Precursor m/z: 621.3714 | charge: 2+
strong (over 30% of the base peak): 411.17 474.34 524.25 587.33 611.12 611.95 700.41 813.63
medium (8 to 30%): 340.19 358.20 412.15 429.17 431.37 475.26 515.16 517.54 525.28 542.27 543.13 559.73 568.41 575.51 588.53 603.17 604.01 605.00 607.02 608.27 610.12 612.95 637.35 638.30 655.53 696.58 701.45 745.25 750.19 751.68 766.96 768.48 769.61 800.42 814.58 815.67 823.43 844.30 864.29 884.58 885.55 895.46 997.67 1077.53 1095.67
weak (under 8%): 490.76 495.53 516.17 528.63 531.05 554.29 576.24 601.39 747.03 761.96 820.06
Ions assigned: b3-H2O (340.19), b3 (358.20), b4-H2O (411.17), b4-H2O M+1 (412.15), b4 (429.17), y4 (474.34), y4 M+1 (475.26), b5-H2O (524.25), b5-H2O M+1 (525.28), b5 (542.27), y5 (587.33), y5 M+1 (588.53), b6-H2O (637.35), b6-H2O M+1 (638.30), y6 (700.41), y6 M+1 (701.45), b7 (768.48), y7 (813.63), y7 M+1 (814.58), y8 (884.58), y8 M+1 (885.55), y9 (997.67), b10-H2O (1077.53), b10 (1095.67)
Suggested sequence: EDLALLIDLVK (99%)
Chemical formula: C57H100N12O18; Precursor error: +0.3 ppm; Share of listed intensity explained: 53%; Cleavages seen: 7 of 10; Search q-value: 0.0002; Measured neutral mass: 1240.728 Da

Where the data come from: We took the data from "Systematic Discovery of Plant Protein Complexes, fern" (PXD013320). Sampled organism(s): Ceratopteris richardii. Sample details: run type: fraction series; material: frond extract; extract: native extract, size exclusion chromatography. The digestion used trypsin. The data come from Orbitrap Fusion. Fragment tolerance: 0.5 m/z.